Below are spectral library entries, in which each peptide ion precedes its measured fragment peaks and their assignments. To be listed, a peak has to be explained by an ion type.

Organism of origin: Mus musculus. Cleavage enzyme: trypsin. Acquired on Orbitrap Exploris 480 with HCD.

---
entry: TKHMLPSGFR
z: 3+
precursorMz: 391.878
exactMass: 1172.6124
masses: [145.061,175.119,230.150,249.628,269.106,282.150,306.170,349.196,367.209,379.209,382.188,385.876,466.241,472.743,498.249,510.287,545.284,563.294,593.325,594.311,611.334,676.375,708.388]
heights: [318,898,295,358,695,6870,1609,632,931,1533,291,789,4473,417,2413,460,997,10000,285,285,1615,297,345]
ann: ["SG internal","y1","b2","b4^2+","HM internal","y5^2+","b5^2+","b3-H2O","b3","y3","HML internal","p-H2O^3+","y4","y8^2+","b4","KHML internal","y5-H2O","y5","b5-H2O","b5-NH3","b5","y6","b6"]
Match confidence: 99%